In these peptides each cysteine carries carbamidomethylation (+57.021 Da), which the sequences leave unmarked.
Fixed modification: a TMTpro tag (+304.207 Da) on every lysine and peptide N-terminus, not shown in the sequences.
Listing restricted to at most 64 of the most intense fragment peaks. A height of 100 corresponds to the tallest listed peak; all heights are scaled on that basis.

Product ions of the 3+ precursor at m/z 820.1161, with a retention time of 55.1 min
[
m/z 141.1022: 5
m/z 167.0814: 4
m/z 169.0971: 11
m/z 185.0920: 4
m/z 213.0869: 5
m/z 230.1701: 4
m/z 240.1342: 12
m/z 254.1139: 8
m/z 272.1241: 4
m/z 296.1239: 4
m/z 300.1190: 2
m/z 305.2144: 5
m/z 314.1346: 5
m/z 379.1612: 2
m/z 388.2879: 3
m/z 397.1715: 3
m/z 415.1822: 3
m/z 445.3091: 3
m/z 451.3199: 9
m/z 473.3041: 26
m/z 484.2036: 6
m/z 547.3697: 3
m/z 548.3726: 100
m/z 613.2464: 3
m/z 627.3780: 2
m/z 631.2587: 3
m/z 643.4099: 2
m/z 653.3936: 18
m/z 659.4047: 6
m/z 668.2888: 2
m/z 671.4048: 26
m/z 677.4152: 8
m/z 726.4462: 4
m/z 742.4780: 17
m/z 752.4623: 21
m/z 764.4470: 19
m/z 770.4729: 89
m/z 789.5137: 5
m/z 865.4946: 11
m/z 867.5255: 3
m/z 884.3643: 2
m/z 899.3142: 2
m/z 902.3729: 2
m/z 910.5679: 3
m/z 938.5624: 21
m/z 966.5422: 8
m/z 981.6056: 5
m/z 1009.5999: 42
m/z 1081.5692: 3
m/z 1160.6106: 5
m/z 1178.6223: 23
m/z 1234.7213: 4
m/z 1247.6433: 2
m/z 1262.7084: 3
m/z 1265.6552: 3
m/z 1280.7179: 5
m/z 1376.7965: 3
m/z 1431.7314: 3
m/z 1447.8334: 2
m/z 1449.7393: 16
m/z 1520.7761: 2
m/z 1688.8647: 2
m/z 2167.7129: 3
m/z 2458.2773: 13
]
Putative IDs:
1. PAPTVPAAPSSPDTTSEPK	secure, 99%
Modifications: only the fixed ones
Formula: C96[13C]14H178N22[15N]4O36
Precursor error: +0.7 ppm
Intensity explained: 90%
Bond coverage: 15 of 18
Protein's organism: Rattus norvegicus
Neutral mass: 2457.326 Da
Order taken from the database: P1-A2, P3-T4, P9-S10
Annotation:
m/z 548.3726: y2
m/z 770.4729: b5
m/z 1009.5999: b8
m/z 473.3041: b2
m/z 671.4048: b4
m/z 1178.6223: y8
m/z 752.4623: b5-H2O
m/z 938.5624: b7
m/z 764.4470: y4
m/z 653.3936: b4-H2O
m/z 742.4780: a5
m/z 1449.7393: y11
m/z 240.1342: internal PAA
m/z 865.4946: y5
m/z 169.0971: internal AP
m/z 451.3199: y1
m/z 254.1139: internal PSS-H2O
m/z 966.5422: y6
m/z 677.4152: y3
m/z 659.4047: y3-H2O
m/z 484.2036: internal PSSPD
m/z 213.0869: internal PD
m/z 1280.7179: b11
m/z 981.6056: a8
m/z 314.1346: internal PDT
m/z 1160.6106: y8-H2O
m/z 305.2144: intact tag
m/z 141.1022: internal AP-CO
m/z 185.0920: internal PS
m/z 272.1241: internal PSS
m/z 296.1239: internal PDT-H2O
m/z 167.0814: internal PS-H2O
m/z 445.3091: a2
m/z 1265.6552: y9
m/z 910.5679: a7
m/z 1081.5692: y7
m/z 1262.7084: b11-H2O
m/z 631.2587: internal PDTTSE
m/z 1431.7314: y11-H2O
m/z 867.5255: b6
m/z 415.1822: internal PDTT
m/z 1247.6433: y9-H2O
m/z 1688.8647: y14
m/z 300.1190: internal SPD
m/z 1520.7761: y12
m/z 643.4099: a4

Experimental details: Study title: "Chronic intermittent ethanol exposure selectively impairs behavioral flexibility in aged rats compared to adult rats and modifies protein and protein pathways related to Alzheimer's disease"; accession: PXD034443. Derived from Rattus norvegicus. Sample details: material: hippocampus; time: young adult (8 weeks old at start); tmt mix: ethanol gavage and water gavage rats; fraction: 22. Protease used: trypsin. Note that the instrument was Q Exactive HF.